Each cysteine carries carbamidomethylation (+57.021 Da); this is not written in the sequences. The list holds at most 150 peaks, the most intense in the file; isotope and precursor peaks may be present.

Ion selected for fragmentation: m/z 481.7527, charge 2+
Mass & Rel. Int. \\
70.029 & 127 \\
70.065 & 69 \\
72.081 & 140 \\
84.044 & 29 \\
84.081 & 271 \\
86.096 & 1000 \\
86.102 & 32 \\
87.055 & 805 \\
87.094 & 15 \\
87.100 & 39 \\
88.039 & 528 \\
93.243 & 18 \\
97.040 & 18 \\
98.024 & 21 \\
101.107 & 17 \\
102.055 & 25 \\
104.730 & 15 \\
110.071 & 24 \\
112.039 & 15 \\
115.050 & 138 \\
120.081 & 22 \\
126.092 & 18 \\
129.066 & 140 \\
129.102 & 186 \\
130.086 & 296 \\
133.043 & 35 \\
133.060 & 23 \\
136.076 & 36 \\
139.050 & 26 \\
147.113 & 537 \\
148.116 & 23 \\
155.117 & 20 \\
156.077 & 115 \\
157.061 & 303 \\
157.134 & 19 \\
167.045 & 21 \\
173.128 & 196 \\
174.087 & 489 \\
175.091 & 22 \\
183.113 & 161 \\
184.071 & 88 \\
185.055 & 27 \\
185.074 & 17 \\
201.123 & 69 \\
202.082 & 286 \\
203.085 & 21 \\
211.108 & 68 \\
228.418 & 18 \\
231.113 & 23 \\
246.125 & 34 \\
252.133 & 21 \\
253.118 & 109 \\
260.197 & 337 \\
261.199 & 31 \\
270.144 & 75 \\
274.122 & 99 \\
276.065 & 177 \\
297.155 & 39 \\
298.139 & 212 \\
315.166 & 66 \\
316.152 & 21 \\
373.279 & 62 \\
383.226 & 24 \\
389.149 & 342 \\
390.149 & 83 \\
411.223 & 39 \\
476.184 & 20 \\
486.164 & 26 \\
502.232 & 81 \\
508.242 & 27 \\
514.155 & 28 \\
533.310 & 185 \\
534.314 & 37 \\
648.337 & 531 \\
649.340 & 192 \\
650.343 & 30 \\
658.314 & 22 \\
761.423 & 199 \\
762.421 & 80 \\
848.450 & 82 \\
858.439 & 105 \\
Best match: SNLMQEIK
Assignment confidence: good
Theoretical neutral mass: 961.4903 Da; Error: +0.6 ppm; Matched intensity: 64%; Bond coverage: 4 of 7
Labelled peaks: 84.044 (immonium E-H2O) | 84.081 (immonium K-NH3) | 86.096 (immonium L/I) | 87.055 (immonium N) | 101.107 (immonium K) | 102.055 (immonium E) | 129.102 (y1-H2O) | 130.086 (y1-NH3) | 147.113 (y1) | 148.116 (y1 isotope) | 174.087 (a2) | 175.091 (a2 isotope) | 184.071 (b2-H2O) | 185.055 (b2-NH3) | 185.074 (b2-H2O isotope) | 202.082 (b2) | 203.085 (b2 isotope) | 260.197 (y2) | 261.199 (y2 isotope) | 297.155 (b3-H2O) | 298.139 (b3-NH3) | 315.166 (b3) | 389.149 (int MQE) | 390.149 (int MQE isotope) | 502.232 (int LMQE) | 648.337 (y5) | 649.340 (y5 isotope) | 650.343 (y5 2nd isotope) | 761.423 (y6) | 762.421 (y6 isotope) | 858.439 (y7-NH3)

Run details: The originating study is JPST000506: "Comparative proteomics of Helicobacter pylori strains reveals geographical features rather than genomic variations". Experimental condition: organism: Helicobacter pylori. Proteins were cut into peptides with trypsin.